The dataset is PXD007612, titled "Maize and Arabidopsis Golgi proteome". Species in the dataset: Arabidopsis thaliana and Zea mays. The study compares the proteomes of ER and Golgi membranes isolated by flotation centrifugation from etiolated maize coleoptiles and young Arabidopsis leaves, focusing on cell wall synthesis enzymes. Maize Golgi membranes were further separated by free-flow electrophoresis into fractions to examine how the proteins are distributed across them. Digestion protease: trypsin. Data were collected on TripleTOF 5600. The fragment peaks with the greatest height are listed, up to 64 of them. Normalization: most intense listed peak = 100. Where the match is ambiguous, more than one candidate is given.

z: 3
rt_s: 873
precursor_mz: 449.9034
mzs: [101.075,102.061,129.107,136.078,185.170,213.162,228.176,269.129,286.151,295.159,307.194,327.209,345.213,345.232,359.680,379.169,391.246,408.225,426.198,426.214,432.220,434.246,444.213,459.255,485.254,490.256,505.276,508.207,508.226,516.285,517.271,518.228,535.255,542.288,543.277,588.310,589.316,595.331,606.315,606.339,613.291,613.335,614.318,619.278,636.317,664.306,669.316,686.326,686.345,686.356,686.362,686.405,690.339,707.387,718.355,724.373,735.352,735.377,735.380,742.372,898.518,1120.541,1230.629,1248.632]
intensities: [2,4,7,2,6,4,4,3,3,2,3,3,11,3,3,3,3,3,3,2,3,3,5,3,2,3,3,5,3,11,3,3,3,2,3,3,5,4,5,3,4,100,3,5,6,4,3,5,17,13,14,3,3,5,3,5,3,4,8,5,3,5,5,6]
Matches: {"VKYSQEPGNPTK": "99%"}
Modified residues: none | Monoisotopic mass: 1346.6830 Da | Share of listed intensity explained: 56% | Cleavages seen: 8 of 11 | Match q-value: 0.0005
Interpreted peaks: 613.335 -> y6, 345.213 -> y3, 516.285 -> y5, 1248.632 -> y11, 724.373 -> y7-H2O, 707.387 -> a6, 589.316 -> b5-NH3, 508.207 -> int. YSQE, 742.372 -> y7, 1230.629 -> y11-H2O, 444.213 -> parent-NH3+++, 606.315 -> b5, 1120.541 -> y10, 735.377 -> b6, 228.176 -> b2, 595.331 -> y6-H2O, 379.169 -> int. YSQ, 269.129 -> int. PGN, 359.680 -> b6-NH3++, 588.310 -> b5-H2O, 459.255 -> y4, 327.209 -> y3-H2O, 391.246 -> b3, 718.355 -> b6-NH3, 295.159 -> b5-NH3++, 101.075 -> immonium Q, 136.078 -> immonium Y